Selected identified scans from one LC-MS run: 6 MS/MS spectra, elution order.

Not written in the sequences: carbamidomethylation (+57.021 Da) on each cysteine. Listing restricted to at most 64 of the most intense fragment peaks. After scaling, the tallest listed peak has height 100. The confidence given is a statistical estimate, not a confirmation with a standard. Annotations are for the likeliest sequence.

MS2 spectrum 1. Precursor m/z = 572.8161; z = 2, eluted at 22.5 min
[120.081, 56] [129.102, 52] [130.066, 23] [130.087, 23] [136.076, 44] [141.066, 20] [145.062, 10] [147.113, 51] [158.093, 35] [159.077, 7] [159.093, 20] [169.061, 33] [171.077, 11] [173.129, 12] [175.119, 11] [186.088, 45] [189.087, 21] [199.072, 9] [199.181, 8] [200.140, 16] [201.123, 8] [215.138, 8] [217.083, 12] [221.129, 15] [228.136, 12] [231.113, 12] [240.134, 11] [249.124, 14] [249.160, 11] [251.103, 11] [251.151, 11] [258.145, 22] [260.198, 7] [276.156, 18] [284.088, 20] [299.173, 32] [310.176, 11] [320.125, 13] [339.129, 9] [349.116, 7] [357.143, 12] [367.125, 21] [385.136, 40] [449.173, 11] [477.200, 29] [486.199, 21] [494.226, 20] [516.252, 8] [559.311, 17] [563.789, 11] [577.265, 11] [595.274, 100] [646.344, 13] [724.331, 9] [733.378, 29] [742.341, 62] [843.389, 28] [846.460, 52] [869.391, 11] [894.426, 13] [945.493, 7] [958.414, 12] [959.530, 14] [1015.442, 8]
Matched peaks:
147.113  y1
559.311  y5
646.344  y6
733.378  y7
846.460  y8
186.088  b2
299.173  b3
129.102  y1-H2O
130.087  y1-NH3
169.061  b2-NH3
158.093  a2
Interpretation: NAILSSPESVK
Match confidence: secure
Mods: none
Theoretical neutral mass: 1143.6136 Da
Backbone bonds with an ion: 6 of 10
Precursor neutral mass: 1143.618 Da
Stretches of unproven order: N1-A2, P7-V10

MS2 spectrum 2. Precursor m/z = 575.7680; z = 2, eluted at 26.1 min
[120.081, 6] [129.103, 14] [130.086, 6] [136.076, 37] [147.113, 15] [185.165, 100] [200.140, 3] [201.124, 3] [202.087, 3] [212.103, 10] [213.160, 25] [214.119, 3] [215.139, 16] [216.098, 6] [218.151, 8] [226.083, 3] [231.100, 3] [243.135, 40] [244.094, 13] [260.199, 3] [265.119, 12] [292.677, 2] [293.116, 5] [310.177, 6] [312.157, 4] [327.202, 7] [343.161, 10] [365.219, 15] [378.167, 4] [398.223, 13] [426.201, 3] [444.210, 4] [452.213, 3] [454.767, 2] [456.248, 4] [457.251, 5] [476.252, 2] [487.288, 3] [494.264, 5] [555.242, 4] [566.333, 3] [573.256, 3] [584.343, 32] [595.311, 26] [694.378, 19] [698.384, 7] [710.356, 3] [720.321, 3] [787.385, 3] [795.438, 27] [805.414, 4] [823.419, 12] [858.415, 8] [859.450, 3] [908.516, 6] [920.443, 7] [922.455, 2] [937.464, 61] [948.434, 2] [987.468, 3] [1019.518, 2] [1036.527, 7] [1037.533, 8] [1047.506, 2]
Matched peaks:
147.113  y1
310.177  y2
457.251  y3
787.385  y6
858.415  y7
987.468  y8
293.116  b2
129.103  y1-H2O
130.086  y1-NH3
265.119  a2
120.081  immonium F
136.076  immonium Y
Interpretation: YEACGIFYK
Match confidence: secure
Mods: only the fixed ones
Theoretical neutral mass: 1149.5165 Da
Backbone bonds with an ion: 6 of 8
Precursor neutral mass: 1149.521 Da
Stretches of unproven order: C4-I6
Likely interfering peptide: IELPNPPTAAK, charge 2, m/z 575.83; its peaks: y2 218.151, b2 243.135, y5 487.288, y6 584.343, y7 698.384, y8 795.438

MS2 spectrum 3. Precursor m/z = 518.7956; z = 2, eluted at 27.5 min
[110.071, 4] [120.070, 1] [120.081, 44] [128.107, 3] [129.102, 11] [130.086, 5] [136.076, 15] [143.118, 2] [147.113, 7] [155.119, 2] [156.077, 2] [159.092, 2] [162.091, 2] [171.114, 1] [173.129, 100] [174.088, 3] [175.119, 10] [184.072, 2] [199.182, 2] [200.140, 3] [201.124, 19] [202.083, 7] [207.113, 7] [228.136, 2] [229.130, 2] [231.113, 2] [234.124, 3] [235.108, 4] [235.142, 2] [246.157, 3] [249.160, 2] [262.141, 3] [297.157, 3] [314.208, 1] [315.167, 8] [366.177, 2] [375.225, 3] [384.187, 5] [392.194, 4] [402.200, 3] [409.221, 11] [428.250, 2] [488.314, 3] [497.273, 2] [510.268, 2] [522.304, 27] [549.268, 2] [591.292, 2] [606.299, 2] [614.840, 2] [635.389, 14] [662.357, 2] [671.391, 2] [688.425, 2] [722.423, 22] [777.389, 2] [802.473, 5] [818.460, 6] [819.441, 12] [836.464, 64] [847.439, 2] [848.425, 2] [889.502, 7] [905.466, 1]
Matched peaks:
175.119  y1
246.157  y2
409.221  y3
522.304  y4
635.389  y5
722.423  y6
836.464  y7
201.124  b2
315.167  b3
402.200  b4
229.130  y2-NH3
392.194  y3-NH3
818.460  y7-H2O
819.441  y7-NH3
297.157  b3-H2O
384.187  b4-H2O
497.273  b5-H2O
173.129  a2
174.088  int(NS-CO)
184.072  int(NS-H2O)
200.140  int(IN-CO)
202.083  int(NS)
207.113  int(YA-CO)
228.136  int(IN)
235.108  int(YA)
314.208  int(SLI)
428.250  int(INSL)
136.076  immonium Y
Interpretation: SINSLIYAR
Match confidence: secure
Mods: none
Theoretical neutral mass: 1035.5713 Da
Backbone bonds with an ion: 7 of 8
Precursor neutral mass: 1035.577 Da
Stretches of unproven order: S1-I2

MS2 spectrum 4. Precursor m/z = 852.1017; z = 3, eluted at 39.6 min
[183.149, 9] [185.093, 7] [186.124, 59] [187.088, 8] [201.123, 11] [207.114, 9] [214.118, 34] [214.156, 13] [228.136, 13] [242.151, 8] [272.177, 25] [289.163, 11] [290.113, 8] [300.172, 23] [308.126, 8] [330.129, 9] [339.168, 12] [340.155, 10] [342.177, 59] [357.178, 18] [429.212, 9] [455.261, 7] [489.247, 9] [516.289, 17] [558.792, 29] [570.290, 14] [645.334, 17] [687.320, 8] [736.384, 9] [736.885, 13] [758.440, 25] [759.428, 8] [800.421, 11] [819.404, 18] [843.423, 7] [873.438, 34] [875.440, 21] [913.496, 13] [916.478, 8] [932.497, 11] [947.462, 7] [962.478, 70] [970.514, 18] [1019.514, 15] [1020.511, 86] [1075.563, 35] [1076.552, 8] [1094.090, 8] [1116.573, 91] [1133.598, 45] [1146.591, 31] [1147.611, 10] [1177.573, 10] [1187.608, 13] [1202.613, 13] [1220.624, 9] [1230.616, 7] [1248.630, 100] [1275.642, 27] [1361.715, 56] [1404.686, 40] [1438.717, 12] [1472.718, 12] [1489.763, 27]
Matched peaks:
819.404  y7
932.497  y8
1019.514  y9
1116.573  y10
558.792  y10(2+)
1187.608  y11
687.320  b6
800.421  b7
913.496  b8
970.514  b9
1133.598  b10
1220.624  b11
1438.717  b13
1404.686  y13-NH3
340.155  b3-H2O
1202.613  b11-H2O
290.113  int(GYS-H2O)
308.126  int(GYS)
357.178  int(QDI)
Interpretation: KDNTIDILGYSFAPSICGQDIVK
Match confidence: secure
Mods: only the fixed ones
Theoretical neutral mass: 2553.2785 Da
Backbone bonds with an ion: 11 of 22
Precursor neutral mass: 2553.283 Da
Stretches of unproven order: K1-D6, C17-K23
Likely interfering peptide: LWEEAISCLIQADR, charge 2, m/z 852.42; its peaks: b2 300.172, b3 429.212, y7 875.440, y8 962.478, y9 1075.563, y10 1146.591, y11 1275.642

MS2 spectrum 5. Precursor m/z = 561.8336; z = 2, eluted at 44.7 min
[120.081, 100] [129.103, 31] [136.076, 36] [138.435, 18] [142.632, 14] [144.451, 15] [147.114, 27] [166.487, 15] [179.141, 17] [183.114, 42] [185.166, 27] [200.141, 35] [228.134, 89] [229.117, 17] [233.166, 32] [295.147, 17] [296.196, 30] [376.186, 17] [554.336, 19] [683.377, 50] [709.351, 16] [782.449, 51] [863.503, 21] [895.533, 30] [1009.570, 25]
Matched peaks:
147.114  y1
554.336  y4
683.377  y5
782.449  y6
895.533  y7
1009.570  y8
228.134  b2
129.103  y1-H2O
200.141  a2
229.117  int(VE)
295.147  int(FF)
376.186  int(VEF)
120.081  immonium F
Interpretation: LNIVEFFIK
Match confidence: secure
Mods: none
Theoretical neutral mass: 1121.6485 Da
Backbone bonds with an ion: 6 of 8
Precursor neutral mass: 1121.653 Da
Stretches of unproven order: F6-I8

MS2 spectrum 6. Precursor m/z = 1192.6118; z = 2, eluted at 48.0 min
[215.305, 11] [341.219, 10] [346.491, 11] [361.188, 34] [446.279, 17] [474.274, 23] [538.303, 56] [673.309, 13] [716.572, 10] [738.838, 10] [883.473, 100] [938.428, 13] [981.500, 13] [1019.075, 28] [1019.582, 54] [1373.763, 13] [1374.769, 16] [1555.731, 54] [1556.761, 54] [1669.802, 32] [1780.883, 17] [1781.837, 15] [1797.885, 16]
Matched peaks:
538.303  y4
883.473  y7
1669.802  y14
361.188  b4
474.274  b5
446.279  a5
Interpretation: GVFGIIQNPFENGQPTFPFFK
Match confidence: probable
Mods: none
Theoretical neutral mass: 2383.2001 Da
Backbone bonds with an ion: 5 of 20
Precursor neutral mass: 2383.209 Da
Stretches of unproven order: G1-G4, I6-Q7, N8-Q14, P15-F17, P18-K21

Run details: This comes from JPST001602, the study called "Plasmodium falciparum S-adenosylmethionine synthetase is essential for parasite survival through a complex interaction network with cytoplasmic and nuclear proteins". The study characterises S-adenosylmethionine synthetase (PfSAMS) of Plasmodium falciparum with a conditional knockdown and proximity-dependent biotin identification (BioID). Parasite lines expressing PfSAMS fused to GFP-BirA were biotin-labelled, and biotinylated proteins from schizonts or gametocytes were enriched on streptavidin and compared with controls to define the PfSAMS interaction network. Conditions of this sample: organism: Plasmodium falciparum; strain: NF54; extract: streptavidin pull-down of biotinylated proteins; method: nanoLC-MS/MS Orbitrap Exploris 480 DDA positive mode. Proteins were cut into peptides with trypsin. Acquired with HCD fragmentation.